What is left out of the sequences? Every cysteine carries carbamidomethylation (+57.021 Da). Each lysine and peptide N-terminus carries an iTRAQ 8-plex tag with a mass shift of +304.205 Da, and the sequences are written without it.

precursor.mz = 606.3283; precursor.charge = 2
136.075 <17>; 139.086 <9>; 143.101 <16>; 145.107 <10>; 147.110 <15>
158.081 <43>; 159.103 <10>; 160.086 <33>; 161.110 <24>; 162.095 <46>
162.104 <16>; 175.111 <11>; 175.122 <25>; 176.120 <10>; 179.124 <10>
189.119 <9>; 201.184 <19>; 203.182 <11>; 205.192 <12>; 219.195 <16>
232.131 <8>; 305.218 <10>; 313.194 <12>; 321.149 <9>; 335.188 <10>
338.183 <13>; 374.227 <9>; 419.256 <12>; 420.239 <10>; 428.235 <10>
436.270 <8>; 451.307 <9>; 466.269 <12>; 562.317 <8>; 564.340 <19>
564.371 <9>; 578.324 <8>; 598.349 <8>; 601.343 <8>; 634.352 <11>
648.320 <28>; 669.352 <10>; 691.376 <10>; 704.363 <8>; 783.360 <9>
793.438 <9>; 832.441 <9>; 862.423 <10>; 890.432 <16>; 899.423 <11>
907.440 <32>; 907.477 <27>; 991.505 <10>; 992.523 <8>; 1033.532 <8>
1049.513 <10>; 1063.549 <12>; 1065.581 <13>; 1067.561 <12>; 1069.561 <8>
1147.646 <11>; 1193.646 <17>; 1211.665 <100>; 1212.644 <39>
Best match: NNDLLYR [0.90]
Mods: only the fixed ones
Molecular formula: C46[13C]7H86N15[15N]O16
Error: -15.9 ppm
Explained intensity: 23%
Bond coverage: 4 of 6
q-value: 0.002
Order not fixed by the main ion series: N2-D3
Annotation:
136.075 <17> [imm Y]; 139.086 <9> [?]; 143.101 <16> [?]; 145.107 <10> [?]; 147.110 <15> [?]
158.081 <43> [?]; 159.103 <10> [?]; 160.086 <33> [?]; 161.110 <24> [?]; 162.095 <46> [?]
162.104 <16> [?]; 175.111 <11> [?]; 175.122 <25> [y1]; 176.120 <10> [?]; 179.124 <10> [?]
189.119 <9> [?]; 201.184 <19> [?]; 203.182 <11> [?]; 205.192 <12> [?]; 219.195 <16> [?]
232.131 <8> [?]; 305.218 <10> [?]; 313.194 <12> [?]; 321.149 <9> [y2-NH3]; 335.188 <10> [?]
338.183 <13> [y2]; 374.227 <9> [?]; 419.256 <12> [b1]; 420.239 <10> [?]; 428.235 <10> [?]
436.270 <8> [?]; 451.307 <9> [?]; 466.269 <12> [?]; 562.317 <8> [?]; 564.340 <19> [y4]
564.371 <9> [?]; 578.324 <8> [?]; 598.349 <8> [?]; 601.343 <8> [?]; 634.352 <11> [?]
648.320 <28> [b3]; 669.352 <10> [?]; 691.376 <10> [?]; 704.363 <8> [?]; 783.360 <9> [?]
793.438 <9> [?]; 832.441 <9> [?]; 862.423 <10> [?]; 890.432 <16> [?]; 899.423 <11> [?]
907.440 <32> [?]; 907.477 <27> [?]; 991.505 <10> [?]; 992.523 <8> [?]; 1033.532 <8> [?]
1049.513 <10> [?]; 1063.549 <12> [?]; 1065.581 <13> [?]; 1067.561 <12> [?]; 1069.561 <8> [?]
1147.646 <11> [?]; 1193.646 <17> [?]; 1211.665 <100> [precursor]; 1212.644 <39> [?]

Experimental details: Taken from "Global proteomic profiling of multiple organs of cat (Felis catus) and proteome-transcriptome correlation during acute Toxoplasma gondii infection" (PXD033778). organism=Felis catus. Recorded for this sample: time: 7 days post-infection. The protease used was trypsin. Instrument = TripleTOF 5600.